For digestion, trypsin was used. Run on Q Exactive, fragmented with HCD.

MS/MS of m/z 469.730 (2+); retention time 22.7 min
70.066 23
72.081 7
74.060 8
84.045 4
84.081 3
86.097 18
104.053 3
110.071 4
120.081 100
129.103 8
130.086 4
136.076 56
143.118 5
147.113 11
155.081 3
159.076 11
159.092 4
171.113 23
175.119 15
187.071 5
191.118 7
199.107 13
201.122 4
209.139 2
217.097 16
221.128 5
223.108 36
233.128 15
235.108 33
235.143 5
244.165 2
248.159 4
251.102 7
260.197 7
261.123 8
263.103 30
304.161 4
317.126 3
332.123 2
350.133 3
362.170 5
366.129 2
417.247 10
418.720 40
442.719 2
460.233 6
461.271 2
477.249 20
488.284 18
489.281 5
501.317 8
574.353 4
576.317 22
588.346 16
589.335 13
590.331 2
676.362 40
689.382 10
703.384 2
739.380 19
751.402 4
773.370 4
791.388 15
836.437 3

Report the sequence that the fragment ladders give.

The precursor, m/z 469.730 with charge state 2+, has neutral mass 937.445 Da.

In the y series, reading runs from the C-terminus and begins at water plus a proton (19.018):
y1 175.119: +156.101 = R
y2 304.161: +129.042 = E
y3 417.247: +113.086 = L/I
y4 488.284: +71.037 = A
y5 589.335: +101.051 = T
y6 676.362: +87.027 = S
y7 791.388: +115.026 = D
Mass difference, last y ion to MH+: 147.06 = F

In the b series, reading runs from the N-terminus and begins at a proton (1.007):
b2 263.103: +262.096 = possibly D + F, or M + M
b3 350.133: +87.030 = S

It matches FDSTALER, which is 937.451 Da by calculation. The masses do not tell L from I, so that choice is not read from the ladders.

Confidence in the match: 0.90
Explained peaks:
120.081 → F immonium
676.362 → y6
235.108 → a2
263.103 → b2
86.097 → L/I immonium
488.284 → y4
175.119 → y1
791.388 → y7
589.335 → y5
417.247 → y3
74.060 → T immonium
773.370 → y7-H2O
84.045 → E-H2O immonium
304.161 → y2
350.133 → b3
332.123 → b3-H2O